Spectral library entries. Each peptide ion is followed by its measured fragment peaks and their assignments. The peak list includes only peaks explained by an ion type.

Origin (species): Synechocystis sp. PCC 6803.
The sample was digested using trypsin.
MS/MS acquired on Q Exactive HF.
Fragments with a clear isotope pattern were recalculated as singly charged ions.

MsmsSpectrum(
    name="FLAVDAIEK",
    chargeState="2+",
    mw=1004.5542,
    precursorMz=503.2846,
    mz=np.array([120.081,129.102,143.118,147.113,157.133,171.113,185.128,233.165,258.145,261.159,276.155,286.139,300.155,332.196,357.176,371.228,389.239,429.197,442.266,460.276,575.303,674.372,745.408,858.492]),
    RelativeIntensity=np.array([100.0,2.8,3.5,3.5,3.0,2.3,2.8,74.3,6.3,26.3,8.9,9.6,3.0,4.8,17.5,1.1,4.5,1.7,3.5,8.2,11.2,13.6,67.9,8.4]),
    annotation=["imm. F","y1-H2O","int AV-CO","y1","int LA-CO","int AV","int LA","a2","y2-H2O","b2","y2","int AVD","int DAI","b3","int AVDA","y3-H2O","y3","int DAIE","y4-H2O","y4","y5","y6","y7","y8"]
)
Confidence: 99%

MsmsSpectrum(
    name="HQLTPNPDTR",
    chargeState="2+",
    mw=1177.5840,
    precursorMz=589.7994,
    mz=np.array([110.071,175.119,212.103,242.150,248.114,249.098,266.124,276.166,361.198,373.179,379.208,424.182,462.245,471.219,480.256,488.246,512.263,525.229,691.352,699.341,800.388,885.424,895.461,903.430,913.473,1041.531,1178.590]),
    RelativeIntensity=np.array([97.3,6.3,3.7,2.5,8.4,24.8,53.7,100.0,15.0,2.4,9.7,4.3,13.8,3.6,9.5,4.6,2.8,2.2,3.9,46.9,32.5,2.5,4.3,9.8,88.9,31.2,12.8]),
    annotation=["imm. H","y1","int PN","int QL","b2-H2O","b2-NH3","b2","y2","b3-H2O","y3-H2O","b3","int PNPD","b4-H2O","y4-NH3","b4","y4","y9-H2O++","int PNPDT","b6","y6","y7","b8-H2O","y8-H2O","b8","y8","y9","precursor"]
)
Confidence: 99%

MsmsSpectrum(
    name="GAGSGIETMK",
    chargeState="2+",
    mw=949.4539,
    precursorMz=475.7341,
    mz=np.array([101.071,104.053,117.066,129.066,129.102,130.086,145.061,147.113,186.087,202.082,273.119,278.153,330.141,379.200,401.202,508.243,621.327,678.349,765.380,804.390,822.401]),
    RelativeIntensity=np.array([100.0,13.3,8.8,87.2,75.6,27.6,17.4,54.2,15.0,5.6,6.1,13.7,5.9,24.2,4.7,31.2,8.0,53.3,28.9,6.1,92.4]),
    annotation=["a2","imm. M","int GS-CO","b2","y1-H2O","y1-NH3","int GS","y1","b3","int GSG","b4","y2","b5","y3","int GIET","y4","y5","y6","y7","y8-H2O","y8"]
)
Confidence: 99%